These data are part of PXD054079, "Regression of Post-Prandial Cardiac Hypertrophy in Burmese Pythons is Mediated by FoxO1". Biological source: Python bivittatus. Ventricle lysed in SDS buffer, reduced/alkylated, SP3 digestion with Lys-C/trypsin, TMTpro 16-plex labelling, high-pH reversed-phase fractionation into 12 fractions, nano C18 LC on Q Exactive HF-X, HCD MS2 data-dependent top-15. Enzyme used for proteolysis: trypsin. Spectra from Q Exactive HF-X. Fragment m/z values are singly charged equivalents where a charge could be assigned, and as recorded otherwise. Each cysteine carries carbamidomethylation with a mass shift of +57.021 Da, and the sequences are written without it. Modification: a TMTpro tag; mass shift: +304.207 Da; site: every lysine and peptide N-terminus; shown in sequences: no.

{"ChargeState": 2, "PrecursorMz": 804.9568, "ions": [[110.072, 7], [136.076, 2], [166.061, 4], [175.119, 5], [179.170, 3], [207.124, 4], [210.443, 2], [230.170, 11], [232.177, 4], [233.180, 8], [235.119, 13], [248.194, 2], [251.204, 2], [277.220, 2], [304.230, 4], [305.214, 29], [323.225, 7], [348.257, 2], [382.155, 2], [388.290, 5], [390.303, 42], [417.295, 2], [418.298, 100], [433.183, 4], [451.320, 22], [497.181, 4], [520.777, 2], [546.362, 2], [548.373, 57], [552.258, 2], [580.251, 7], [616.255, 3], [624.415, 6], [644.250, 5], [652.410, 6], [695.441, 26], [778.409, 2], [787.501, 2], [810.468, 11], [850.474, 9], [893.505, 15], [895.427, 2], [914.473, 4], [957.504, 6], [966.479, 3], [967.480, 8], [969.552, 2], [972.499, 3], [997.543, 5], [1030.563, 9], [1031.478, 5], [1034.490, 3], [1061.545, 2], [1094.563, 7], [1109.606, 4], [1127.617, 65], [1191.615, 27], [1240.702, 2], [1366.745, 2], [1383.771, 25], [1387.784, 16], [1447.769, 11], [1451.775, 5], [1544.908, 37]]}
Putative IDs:
1. IPHM(+15.99)DFPK	0.99
Molecular formula: C62[13C]14H119N13[15N]4O18S
Calculated monoisotopic mass: 1607.8991 Da
Error: -0.0 ppm
Intensity explained: 69%
Bond coverage: 7 of 7
From protein: Neuroblast differentiation-associated protein AHNAK-like (LOC103049786, A0A9F3QUL8)
Location: 442-449
Taxon: Python bivittatus
Measured neutral mass: 1607.899 Da
Fragment assignments: {"imm(H)": 110.072, "internal PH-CO": 207.124, "internal PH": 235.119, "cleaved tag": 305.214, "internal PHM(+15.99)": 382.155, "a1": 390.303, "b1": 418.298, "y1": 451.320, "internal PHM(+15.99)D": 497.181, "y2": 548.373, "a3": 624.415, "internal PHM(+15.99)DF": 644.250, "b3": 652.410, "y3": 695.441, "y4": 810.468, "b5-CH4SO": 850.474, "y5-CH4SO": 893.505, "b5": 914.473, "y5": 957.504, "b6-CH4SO": 997.543, "y6-CH4SO": 1030.563, "b6": 1061.545, "y6": 1094.563, "y7-CH4SO": 1127.617, "y7": 1191.615}